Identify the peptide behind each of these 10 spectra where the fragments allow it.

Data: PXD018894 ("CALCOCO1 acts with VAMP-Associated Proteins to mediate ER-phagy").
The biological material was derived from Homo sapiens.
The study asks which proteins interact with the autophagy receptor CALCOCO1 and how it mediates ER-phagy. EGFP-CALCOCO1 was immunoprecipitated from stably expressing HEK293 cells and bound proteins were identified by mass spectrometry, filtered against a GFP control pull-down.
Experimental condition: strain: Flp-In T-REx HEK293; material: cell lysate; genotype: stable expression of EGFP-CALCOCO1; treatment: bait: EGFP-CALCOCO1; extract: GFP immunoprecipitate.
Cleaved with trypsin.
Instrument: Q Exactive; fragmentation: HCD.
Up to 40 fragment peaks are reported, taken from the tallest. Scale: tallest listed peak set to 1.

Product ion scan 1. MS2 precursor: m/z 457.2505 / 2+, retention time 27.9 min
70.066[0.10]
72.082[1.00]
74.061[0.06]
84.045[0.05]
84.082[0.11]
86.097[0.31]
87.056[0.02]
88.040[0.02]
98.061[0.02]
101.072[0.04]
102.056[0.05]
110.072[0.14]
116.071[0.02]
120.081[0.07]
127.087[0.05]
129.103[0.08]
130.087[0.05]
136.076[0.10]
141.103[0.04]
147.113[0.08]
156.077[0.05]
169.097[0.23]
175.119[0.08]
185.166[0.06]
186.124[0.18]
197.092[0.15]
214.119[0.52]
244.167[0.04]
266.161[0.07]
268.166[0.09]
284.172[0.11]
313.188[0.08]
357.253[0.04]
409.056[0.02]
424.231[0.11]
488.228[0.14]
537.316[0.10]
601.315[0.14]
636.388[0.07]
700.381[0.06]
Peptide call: VNVIGM(+15.99)HK - very strong, 99%
Elemental formula: C39H68N12O11S | Monoisotopic mass: 912.4851 Da | Precursor error: +1.4 ppm | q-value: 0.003 | Species: Homo sapiens | Observed mass: 912.486 Da | Residues whose order the peaks leave open: V1-N2, G5-M6
Labelled peaks: 147.113 -> y(1) +K | 284.172 -> y(2) +H | 488.228 -> y(4) +GM(+15.99) | 601.315 -> y(5) +I | 700.381 -> y(6) +V | 214.119 -> b(2) +VN | 313.188 -> b(3) +V | 129.103 -> y(1)-H2O | 130.087 -> y(1)-NH3 | 266.161 -> y(2)-H2O | 424.231 -> y(4)-CH4SO | 537.316 -> y(5)-CH4SO | 636.388 -> y(6)-CH4SO | 197.092 -> b(2)-NH3 | 186.124 -> a(2) | 72.082 -> Imm-V | 84.082 -> Imm-K-NH3 | 86.097 -> Imm-L/I | 87.056 -> Imm-N | 110.072 -> Imm-H

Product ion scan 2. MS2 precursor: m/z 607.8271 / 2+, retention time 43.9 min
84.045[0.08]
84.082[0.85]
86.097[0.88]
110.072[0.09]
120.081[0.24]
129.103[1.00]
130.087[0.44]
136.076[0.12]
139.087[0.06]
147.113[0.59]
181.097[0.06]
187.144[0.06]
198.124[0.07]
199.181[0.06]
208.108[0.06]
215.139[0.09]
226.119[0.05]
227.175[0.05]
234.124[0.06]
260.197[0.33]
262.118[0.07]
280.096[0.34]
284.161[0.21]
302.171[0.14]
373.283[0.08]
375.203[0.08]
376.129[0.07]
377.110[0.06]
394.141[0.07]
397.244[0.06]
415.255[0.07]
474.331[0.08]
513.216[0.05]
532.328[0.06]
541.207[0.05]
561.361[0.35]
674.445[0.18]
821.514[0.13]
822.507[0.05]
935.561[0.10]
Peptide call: C(+47.98)KNFLSTLIK - strong, 90%
Elemental formula: C53H91N13O17S | Monoisotopic mass: 1213.6377 Da | Precursor error: +1.6 ppm | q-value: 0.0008 | Species: Homo sapiens | Observed mass: 1213.640 Da | Residues whose order the peaks leave open: none
Labelled peaks: 147.113 -> y(1) +K | 260.197 -> y(2) +I | 373.283 -> y(3) +L | 474.331 -> y(4) +T | 561.361 -> y(5) +S | 674.445 -> y(6) +L | 821.514 -> y(7) +F | 935.561 -> y(8) +N | 532.328 -> y(9)++ +K | 280.096 -> b(2) +C(+47.98)K | 394.141 -> b(3) +N | 541.207 -> b(4) +F | 129.103 -> y(1)-H2O | 130.087 -> y(1)-NH3 | 376.129 -> b(3)-H2O | 377.110 -> b(3)-NH3 | 513.216 -> a(4) | 187.144 -> int. TL-CO | 199.181 -> int. LI-CO | 215.139 -> int. TL | 227.175 -> int. LI | 234.124 -> int. NF-CO | 262.118 -> int. NF | 284.161 -> int. LST-H2O | 302.171 -> int. LST | 375.203 -> int. NFL | 415.255 -> int. LSTL | 84.082 -> Imm-K-NH3 | 86.097 -> Imm-L/I | 120.081 -> Imm-F

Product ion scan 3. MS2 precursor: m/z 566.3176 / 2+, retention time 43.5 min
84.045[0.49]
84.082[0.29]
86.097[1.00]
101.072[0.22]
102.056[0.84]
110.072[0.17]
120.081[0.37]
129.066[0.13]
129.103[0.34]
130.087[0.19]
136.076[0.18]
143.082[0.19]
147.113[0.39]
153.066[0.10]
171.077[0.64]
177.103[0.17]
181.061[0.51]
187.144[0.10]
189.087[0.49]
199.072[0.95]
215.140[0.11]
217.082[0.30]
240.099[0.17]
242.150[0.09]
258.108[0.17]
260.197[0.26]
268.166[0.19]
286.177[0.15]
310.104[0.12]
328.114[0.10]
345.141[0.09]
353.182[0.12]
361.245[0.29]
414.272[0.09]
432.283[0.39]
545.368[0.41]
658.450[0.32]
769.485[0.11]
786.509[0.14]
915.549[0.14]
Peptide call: (+42.01)-SSEQILATLK - moderate, 80%; something else - very weak, 20%
Observed mass: 1130.621 Da
Labelled peaks: 147.113 -> y(1) +K | 260.197 -> y(2) +L | 361.245 -> y(3) +T | 432.283 -> y(4) +A | 545.368 -> y(5) +L | 658.450 -> y(6) +I | 786.509 -> y(7) +Q | 915.549 -> y(8) +E | 217.082 -> b(2) +(+42.01)-SS | 129.103 -> y(1)-H2O | 130.087 -> y(1)-NH3 | 414.272 -> y(4)-H2O | 769.485 -> y(7)-NH3 | 199.072 -> b(2)-H2O | 328.114 -> b(3)-H2O | 102.056 -> a(1) | 189.087 -> a(2) | 187.144 -> int. TL-CO | 215.140 -> int. TL | 240.099 -> int. EQ-H2O | 242.150 -> int. QI | 258.108 -> int. EQ | 268.166 -> int. LAT-H2O | 286.177 -> int. LAT | 345.141 -> int. SEQ | 84.045 -> Imm-E-H2O | 84.082 -> Imm-K-NH3 | 86.097 -> Imm-L/I | 101.072 -> Imm-Q

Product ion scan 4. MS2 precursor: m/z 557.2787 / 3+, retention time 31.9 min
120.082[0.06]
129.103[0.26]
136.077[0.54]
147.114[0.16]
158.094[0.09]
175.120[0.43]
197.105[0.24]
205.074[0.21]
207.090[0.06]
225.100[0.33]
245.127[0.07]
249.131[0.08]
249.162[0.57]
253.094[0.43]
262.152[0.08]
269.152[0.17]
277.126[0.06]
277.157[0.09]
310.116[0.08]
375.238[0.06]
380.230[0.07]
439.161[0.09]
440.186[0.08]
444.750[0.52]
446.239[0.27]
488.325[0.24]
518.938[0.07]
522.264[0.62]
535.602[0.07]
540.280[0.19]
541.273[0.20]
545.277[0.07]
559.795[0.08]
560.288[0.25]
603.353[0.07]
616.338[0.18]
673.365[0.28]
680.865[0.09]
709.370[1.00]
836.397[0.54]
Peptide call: (+27.99)-SHGEITEERDILSR - moderate, 65%; S(+27.99)HGEITEERDILSR - very weak, 25%
The fragments leave the site open.
Species: Homo sapiens | Observed mass: 1668.814 Da
Labelled peaks (first sequence): 175.120 -> y(1) +R | 262.152 -> y(2) +S | 375.238 -> y(3) +L | 488.325 -> y(4) +I | 603.353 -> y(5) +D | 380.230 -> y(6)++ +R | 444.750 -> y(7)++ +E | 559.795 -> y(9)++ +TE | 616.338 -> y(10)++ +I | 680.865 -> y(11)++ +E | 709.370 -> y(12)++ +G | 518.938 -> y(13)+++ +H | 253.094 -> b(2) +(+27.99)-SH | 310.116 -> b(3) +G | 439.161 -> b(4) +E | 158.094 -> y(1)-NH3 | 245.127 -> y(2)-NH3 | 225.100 -> a(2)

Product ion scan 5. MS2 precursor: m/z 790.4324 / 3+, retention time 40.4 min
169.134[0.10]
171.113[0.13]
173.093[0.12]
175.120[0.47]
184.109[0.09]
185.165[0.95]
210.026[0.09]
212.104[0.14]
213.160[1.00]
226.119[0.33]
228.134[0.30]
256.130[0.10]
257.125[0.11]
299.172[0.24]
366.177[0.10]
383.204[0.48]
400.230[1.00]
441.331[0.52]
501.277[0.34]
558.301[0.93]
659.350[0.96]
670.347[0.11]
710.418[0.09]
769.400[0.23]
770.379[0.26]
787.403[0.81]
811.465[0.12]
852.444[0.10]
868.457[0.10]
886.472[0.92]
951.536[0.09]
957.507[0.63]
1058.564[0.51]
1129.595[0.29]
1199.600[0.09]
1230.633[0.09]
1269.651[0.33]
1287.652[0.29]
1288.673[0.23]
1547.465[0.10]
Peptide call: LVLGGAAQTASLGTATAVQTGTPQR - very strong, 99%
Elemental formula: C100H173N31O35 | Monoisotopic mass: 2368.2710 Da | Precursor error: +1.8 ppm | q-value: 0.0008 | Species: Homo sapiens | Observed mass: 2368.275 Da | Residues whose order the peaks leave open: L1-V2, L3-Q8, A10-L12, P23-Q24
Labelled peaks: 175.120 -> y(1) +R | 400.230 -> y(3) +PQ | 501.277 -> y(4) +T | 558.301 -> y(5) +G | 659.350 -> y(6) +T | 787.403 -> y(7) +Q | 886.472 -> y(8) +V | 957.507 -> y(9) +A | 1058.564 -> y(10) +T | 1129.595 -> y(11) +A | 1230.633 -> y(12) +T | 1287.652 -> y(13) +G | 213.160 -> b(2) +LV | 710.418 -> b(8) | 811.465 -> b(9) +T | 383.204 -> y(3)-NH3 | 769.400 -> y(7)-H2O | 770.379 -> y(7)-NH3 | 868.457 -> y(8)-H2O | 1269.651 -> y(13)-H2O | 185.165 -> a(2) | 171.113 -> int. LG | 173.093 -> int. TA | 226.119 -> int. PQ | 228.134 -> int. VQ | 256.130 -> int. GTP | 257.125 -> int. GGAA | 299.172 -> int. AVQ

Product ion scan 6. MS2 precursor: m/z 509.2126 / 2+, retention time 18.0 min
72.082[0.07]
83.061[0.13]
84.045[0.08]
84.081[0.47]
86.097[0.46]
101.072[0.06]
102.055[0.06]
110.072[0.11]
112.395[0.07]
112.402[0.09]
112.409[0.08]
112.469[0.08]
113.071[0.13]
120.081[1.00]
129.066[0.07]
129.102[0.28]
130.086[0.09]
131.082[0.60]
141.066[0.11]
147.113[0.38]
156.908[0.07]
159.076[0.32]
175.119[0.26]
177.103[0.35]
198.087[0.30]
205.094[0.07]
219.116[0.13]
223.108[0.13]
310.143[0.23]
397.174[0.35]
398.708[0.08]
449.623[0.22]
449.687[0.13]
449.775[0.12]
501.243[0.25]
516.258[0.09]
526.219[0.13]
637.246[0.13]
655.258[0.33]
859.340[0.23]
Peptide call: ASGFEESM(+31.99)K - strong, 90%
Elemental formula: C41H64N10O18S | Monoisotopic mass: 1016.4121 Da | Precursor error: -1.4 ppm | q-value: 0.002 | Species: Homo sapiens | Observed mass: 1016.411 Da | Residues whose order the peaks leave open: A1-S2, G3-F4
Labelled peaks: 147.113 -> y(1) +K | 310.143 -> y(2) +M(+31.99) | 397.174 -> y(3) +S | 526.219 -> y(4) +E | 655.258 -> y(5) +E | 859.340 -> y(7) +GF | 159.076 -> b(2) +AS | 129.102 -> y(1)-H2O | 130.086 -> y(1)-NH3 | 637.246 -> y(5)-H2O | 141.066 -> b(2)-H2O | 198.087 -> b(3)-H2O | 131.082 -> a(2) | 84.045 -> Imm-E-H2O | 84.081 -> Imm-K-NH3 | 102.055 -> Imm-E | 120.081 -> Imm-F

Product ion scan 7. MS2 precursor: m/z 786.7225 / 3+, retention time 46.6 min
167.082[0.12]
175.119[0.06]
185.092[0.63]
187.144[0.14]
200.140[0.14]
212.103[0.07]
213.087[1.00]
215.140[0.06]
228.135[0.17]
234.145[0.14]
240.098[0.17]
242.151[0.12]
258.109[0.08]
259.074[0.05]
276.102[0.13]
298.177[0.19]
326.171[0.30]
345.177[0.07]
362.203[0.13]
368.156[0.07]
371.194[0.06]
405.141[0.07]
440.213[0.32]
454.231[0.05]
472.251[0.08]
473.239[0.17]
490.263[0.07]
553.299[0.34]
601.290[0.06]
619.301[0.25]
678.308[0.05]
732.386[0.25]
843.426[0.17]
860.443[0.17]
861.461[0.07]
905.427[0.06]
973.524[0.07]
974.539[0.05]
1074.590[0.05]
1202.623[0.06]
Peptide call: (+26.02)-DALNLAQM(+15.99)QEQTLQLEQQSK - strong, 90%
Monoisotopic mass: 2357.1533 Da | Precursor error: -3.2 ppm | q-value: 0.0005 | Observed mass: 2357.146 Da | Residues whose order the peaks leave open: D1-A2, A6-E10, S19-K20
Labelled peaks: 234.145 -> y(2) +SK | 362.203 -> y(3) +Q | 490.263 -> y(4) +Q | 619.301 -> y(5) +E | 732.386 -> y(6) +L | 860.443 -> y(7) +Q | 973.524 -> y(8) +L | 1074.590 -> y(9) +T | 1202.623 -> y(10) +Q | 213.087 -> b(2) +(+26.02)-DA | 326.171 -> b(3) +L | 440.213 -> b(4) +N | 553.299 -> b(5) +L | 345.177 -> y(3)-NH3 | 472.251 -> y(4)-H2O | 473.239 -> y(4)-NH3 | 601.290 -> y(5)-H2O | 843.426 -> y(7)-NH3 | 185.092 -> a(2) | 298.177 -> a(3) | 187.144 -> int. TL-CO | 200.140 -> int. LN-CO | 215.140 -> int. TL | 228.135 -> int. LN | 240.098 -> int. QE-H2O | 242.151 -> int. LQ | 258.109 -> int. QE | 276.102 -> int. QM(+15.99) | 371.194 -> int. QLE | 405.141 -> int. M(+15.99)QE

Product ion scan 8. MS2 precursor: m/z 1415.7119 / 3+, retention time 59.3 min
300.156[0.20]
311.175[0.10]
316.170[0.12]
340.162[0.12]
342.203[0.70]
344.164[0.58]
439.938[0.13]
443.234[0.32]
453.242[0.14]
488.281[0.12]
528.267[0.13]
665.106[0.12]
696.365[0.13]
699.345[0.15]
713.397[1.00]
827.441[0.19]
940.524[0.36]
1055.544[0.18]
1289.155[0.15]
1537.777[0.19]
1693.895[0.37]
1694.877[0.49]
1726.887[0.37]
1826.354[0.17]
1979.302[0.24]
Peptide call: DLIADSNPM(+15.99)VVANAVAALSEISESHPNSN(+0.98)LLDLNPQNINK - weak, 40%; DLIADSNPM(+15.99)VVANAVAALSEISESHPN(+0.98)SNLLDLNPQNINK - very weak, 30%; DLIADSNPM(+15.99)VVAN(+0.98)AVAALSEISESHPNSNLLDLNPQNINK - very weak, 5%; something else - very weak, 25%
The fragments leave the site open.
Observed mass: 4244.114 Da
Labelled peaks (first sequence): 488.281 -> y(4) | 713.397 -> y(6) +PQ | 827.441 -> y(7) +N | 940.524 -> y(8) +L | 1055.544 -> y(9) +D | 1694.877 -> y(15) | 1289.155 -> y(23)++ | 1537.777 -> y(29)++ | 342.203 -> b(3) +DLI | 528.267 -> b(5) +AD | 696.365 -> y(6)-NH3 | 300.156 -> int. IAD | 340.162 -> int. NPQ | 344.164 -> int. PM(+15.99)V | 443.234 -> int. PM(+15.99)VV

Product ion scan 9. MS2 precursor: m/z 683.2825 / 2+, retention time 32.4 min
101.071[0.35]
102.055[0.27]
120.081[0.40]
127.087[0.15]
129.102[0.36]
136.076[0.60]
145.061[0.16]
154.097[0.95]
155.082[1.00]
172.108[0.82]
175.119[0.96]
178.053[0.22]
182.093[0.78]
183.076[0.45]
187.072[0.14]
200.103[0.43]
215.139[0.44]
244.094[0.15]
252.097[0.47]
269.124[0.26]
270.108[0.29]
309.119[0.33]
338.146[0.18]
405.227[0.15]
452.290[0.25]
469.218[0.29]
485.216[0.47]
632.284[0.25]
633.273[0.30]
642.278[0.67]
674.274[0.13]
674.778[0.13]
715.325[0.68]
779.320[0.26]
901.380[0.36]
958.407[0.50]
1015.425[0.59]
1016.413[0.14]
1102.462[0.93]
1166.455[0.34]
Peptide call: QASGGGEM(+15.99)FFM(+31.99)R - strong, 90%
Elemental formula: C56H84N16O20S2 | Monoisotopic mass: 1364.5489 Da | Precursor error: +1.1 ppm | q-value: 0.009 | Species: Homo sapiens | Observed mass: 1364.550 Da | Residues whose order the peaks leave open: Q1-A2, S3-E7
Labelled peaks: 175.119 -> y(1) +R | 338.146 -> y(2) +M(+31.99) | 485.216 -> y(3) +F | 632.284 -> y(4) +F | 779.320 -> y(5) +M(+15.99) | 1166.455 -> y(10) | 200.103 -> b(2) +QA | 715.325 -> y(5)-CH4SO | 901.380 -> y(7)-CH4SO | 958.407 -> y(8)-CH4SO | 1015.425 -> y(9)-CH4SO | 1102.462 -> y(10)-CH4SO | 182.093 -> b(2)-H2O | 183.076 -> b(2)-NH3 | 269.124 -> b(3)-H2O | 270.108 -> b(3)-NH3 | 101.071 -> a(1) | 172.108 -> a(2) | 674.274 -> p-H2O++ | 244.094 -> int. GGE | 102.055 -> Imm-E | 120.081 -> Imm-F | 674.778 -> p-H2O++ M+1

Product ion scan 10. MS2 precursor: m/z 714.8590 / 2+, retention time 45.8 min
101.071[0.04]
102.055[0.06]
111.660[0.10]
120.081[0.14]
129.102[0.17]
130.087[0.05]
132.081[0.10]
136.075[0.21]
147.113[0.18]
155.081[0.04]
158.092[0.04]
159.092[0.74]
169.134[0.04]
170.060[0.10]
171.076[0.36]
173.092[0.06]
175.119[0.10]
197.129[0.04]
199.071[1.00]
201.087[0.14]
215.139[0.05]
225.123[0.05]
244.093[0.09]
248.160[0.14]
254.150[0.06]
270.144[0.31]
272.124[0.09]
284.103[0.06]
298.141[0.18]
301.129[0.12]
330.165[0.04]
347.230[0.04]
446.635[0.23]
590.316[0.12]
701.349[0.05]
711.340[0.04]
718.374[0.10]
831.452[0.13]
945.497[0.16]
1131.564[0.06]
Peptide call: (+26.02)-DGVWNLQNEVTK - strong, 85%; something else - very weak, 15%
Monoisotopic mass: 1427.7045 Da | Precursor error: -0.7 ppm | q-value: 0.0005 | Species: Homo sapiens | Observed mass: 1427.703 Da | Residues whose order the peaks leave open: D1-G2, N8-E9
Labelled peaks: 147.113 -> y(1) +K | 248.160 -> y(2) +T | 347.230 -> y(3) +V | 590.316 -> y(5) +NE | 718.374 -> y(6) +Q | 831.452 -> y(7) +L | 945.497 -> y(8) +N | 1131.564 -> y(9) +W | 199.071 -> b(2) +(+26.02)-DG | 298.141 -> b(3) +V | 711.340 -> b(6) +WNL | 129.102 -> y(1)-H2O | 130.087 -> y(1)-NH3 | 701.349 -> y(6)-NH3 | 171.076 -> a(2) | 270.144 -> a(3) | 244.093 -> int. NE | 301.129 -> int. WN | 330.165 -> int. EVT | 101.071 -> Imm-Q | 102.055 -> Imm-E | 159.092 -> Imm-W